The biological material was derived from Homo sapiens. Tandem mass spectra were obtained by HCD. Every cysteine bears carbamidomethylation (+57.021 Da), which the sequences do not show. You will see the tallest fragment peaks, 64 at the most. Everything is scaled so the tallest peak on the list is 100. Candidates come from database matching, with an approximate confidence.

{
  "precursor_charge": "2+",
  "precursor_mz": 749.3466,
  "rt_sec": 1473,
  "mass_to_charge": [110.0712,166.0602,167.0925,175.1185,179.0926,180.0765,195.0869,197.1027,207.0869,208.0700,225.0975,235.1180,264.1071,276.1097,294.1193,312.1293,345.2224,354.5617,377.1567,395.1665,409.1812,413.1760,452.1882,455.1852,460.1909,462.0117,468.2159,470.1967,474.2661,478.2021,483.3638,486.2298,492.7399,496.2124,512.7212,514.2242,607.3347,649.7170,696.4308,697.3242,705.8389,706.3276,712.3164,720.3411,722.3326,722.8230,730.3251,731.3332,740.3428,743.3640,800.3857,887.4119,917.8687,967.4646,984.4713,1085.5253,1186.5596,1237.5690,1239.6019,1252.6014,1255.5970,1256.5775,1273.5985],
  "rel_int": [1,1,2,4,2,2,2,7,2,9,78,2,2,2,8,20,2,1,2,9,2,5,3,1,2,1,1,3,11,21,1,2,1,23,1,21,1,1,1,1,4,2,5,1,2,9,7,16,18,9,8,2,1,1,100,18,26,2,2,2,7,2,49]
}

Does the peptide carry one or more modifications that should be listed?
The answer is no.

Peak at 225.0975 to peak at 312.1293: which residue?
The interval measures 87.0318 and matches serine (S), residue mass 87.0320.

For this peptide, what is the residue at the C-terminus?
Arginine, R.

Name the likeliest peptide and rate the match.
{"SHSTTPSGPGDEVAR": "very high"}

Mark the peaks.
  175.1185 y1
  345.2224 y3
  474.2661 y4
  743.3640 y7
  800.3857 y8
  887.4119 y9
  984.4713 y10
  492.7399 y10(2+)
  1085.5253 y11
  1186.5596 y12
  1273.5985 y13
  705.8389 y14(2+)
  225.0975 b2
  312.1293 b3
  413.1760 b4
  514.2242 b5
  512.7212 b11(2+)
  1255.5970 y13-H2O
  1256.5775 y13-NH3
  697.3242 y14-NH3(2+)
  207.0869 b2-H2O
  294.1193 b3-H2O
  395.1665 b4-H2O
  496.2124 b5-H2O
  197.1027 a2
  486.2298 a5
  740.3428 p-H2O(2+)
  110.0712 imm H

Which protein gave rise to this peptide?
Arfaptin-2 (ARFIP2, P53365), residues 72 to 86.

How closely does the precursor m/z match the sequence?
Calculated m/z 749.3501 implies an error of -4.6 ppm.